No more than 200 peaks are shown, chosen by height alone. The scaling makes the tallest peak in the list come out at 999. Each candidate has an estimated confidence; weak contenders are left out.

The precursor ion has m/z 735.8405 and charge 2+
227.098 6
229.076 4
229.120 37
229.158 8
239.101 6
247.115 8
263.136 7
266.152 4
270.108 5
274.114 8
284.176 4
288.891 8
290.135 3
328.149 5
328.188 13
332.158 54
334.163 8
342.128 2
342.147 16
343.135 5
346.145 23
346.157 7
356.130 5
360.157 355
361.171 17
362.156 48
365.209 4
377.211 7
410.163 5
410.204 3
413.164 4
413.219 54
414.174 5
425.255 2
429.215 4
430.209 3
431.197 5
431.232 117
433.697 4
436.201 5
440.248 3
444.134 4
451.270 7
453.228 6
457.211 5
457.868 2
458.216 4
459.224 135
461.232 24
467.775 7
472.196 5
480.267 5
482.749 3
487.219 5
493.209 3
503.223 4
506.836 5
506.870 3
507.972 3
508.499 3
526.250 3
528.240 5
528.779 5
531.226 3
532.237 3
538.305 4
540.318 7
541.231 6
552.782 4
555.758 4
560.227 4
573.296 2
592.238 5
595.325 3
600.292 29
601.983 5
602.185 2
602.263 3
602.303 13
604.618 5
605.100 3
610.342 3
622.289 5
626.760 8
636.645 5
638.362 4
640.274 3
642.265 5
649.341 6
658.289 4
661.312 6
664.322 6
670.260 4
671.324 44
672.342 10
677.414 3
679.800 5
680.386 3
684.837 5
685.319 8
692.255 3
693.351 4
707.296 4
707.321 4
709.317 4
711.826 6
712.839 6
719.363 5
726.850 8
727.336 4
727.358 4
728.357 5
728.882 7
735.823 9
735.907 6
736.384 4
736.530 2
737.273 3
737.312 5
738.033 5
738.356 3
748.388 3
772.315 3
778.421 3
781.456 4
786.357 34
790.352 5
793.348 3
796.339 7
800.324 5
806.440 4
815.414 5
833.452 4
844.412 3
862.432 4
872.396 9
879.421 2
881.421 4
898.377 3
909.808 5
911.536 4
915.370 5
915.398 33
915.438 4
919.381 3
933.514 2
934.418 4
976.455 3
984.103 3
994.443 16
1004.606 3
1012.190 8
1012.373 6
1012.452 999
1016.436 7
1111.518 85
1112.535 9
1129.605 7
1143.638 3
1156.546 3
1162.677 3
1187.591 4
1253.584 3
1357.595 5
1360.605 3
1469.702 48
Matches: {"LDMVPEDAFFMR": "99%"}
Calculated mass: 1469.6683 Da | Precursor error: -1.3 ppm | Cleavages seen: 9 of 11 | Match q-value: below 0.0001 | Taxon: Akkermansia muciniphila | Observed mass: 1469.666 Da
Fragment ions:
b2	229.120
a3	332.158
int(PED)	342.128
b3-H2O	342.147
b3	360.157
int(PEDA)	413.164
a4	431.232
y3-NH3	436.201
y3	453.228
int(MVPE)	457.211
b4	459.224
y4	600.292
y5	671.324
b6	685.319
int(PEDAFF)	707.296
y6	786.357
y7-NH3	898.377
y7	915.398
y8-H2O	994.443
y8	1012.452
y9	1111.518
y11	1357.595

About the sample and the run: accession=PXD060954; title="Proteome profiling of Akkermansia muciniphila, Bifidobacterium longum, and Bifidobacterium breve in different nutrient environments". Species of origin: Akkermansia muciniphila ATCC BAA-835. Sample details: strain: ATCC BAA-835; treatment: monoculture; medium: BHI base medium; material: cell pellet; time: 24 h. enzyme=trypsin. The instrument was timsTOF Pro.